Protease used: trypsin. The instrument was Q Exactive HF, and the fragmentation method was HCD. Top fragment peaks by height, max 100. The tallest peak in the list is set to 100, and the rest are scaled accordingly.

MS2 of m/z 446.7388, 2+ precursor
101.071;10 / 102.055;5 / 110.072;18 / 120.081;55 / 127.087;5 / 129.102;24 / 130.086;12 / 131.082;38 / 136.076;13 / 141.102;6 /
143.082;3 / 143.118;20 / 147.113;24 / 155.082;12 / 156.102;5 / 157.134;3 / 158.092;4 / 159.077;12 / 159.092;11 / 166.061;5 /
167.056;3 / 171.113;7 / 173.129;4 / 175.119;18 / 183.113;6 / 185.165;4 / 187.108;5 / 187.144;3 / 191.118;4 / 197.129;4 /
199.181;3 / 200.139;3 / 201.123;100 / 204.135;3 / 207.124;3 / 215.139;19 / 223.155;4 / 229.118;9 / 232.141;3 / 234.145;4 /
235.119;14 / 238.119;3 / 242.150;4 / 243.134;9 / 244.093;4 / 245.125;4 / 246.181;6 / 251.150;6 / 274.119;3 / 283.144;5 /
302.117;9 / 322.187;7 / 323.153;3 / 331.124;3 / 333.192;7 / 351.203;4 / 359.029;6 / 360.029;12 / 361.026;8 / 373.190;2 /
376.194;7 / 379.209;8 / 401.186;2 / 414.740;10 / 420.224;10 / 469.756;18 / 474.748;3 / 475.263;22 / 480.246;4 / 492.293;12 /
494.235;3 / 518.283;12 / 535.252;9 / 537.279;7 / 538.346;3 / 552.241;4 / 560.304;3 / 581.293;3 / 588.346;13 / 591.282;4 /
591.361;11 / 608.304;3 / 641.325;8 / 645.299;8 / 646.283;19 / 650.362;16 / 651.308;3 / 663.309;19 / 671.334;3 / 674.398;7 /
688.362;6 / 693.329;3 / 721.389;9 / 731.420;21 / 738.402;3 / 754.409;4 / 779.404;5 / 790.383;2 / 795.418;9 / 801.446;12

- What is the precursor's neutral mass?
  Mass (neutral) 891.463 Da, computed as (m/z − 1.00728) × 2.

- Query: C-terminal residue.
  It is arginine (R).

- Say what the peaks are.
  175.119 → y(1)
232.141 → y(2)
379.209 → y(3)
492.293 → y(4)
591.361 → y(5)
738.402 → y(6)
795.418 → y(7)
155.082 → b(2)
302.117 → b(3)
401.186 → b(4)
158.092 → y(1)-NH3
475.263 → y(4)-NH3
674.398 → y(6)-CH4SO
731.420 → y(7)-CH4SO
238.119 → b(3)-CH4SO
127.087 → a(2)
274.119 → a(3)
373.190 → a(4)
414.740 → prec-CH4SO^2+
120.081 → immonium F

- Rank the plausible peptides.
  PGM[+15.9949]VLFGR
Conf.: 99%
Also possible: nothing close

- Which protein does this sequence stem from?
  Diacylglycerol lipase-beta (Daglb, Q91WC9), residues 2 to 9.

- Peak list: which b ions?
  b2, b3 and b4.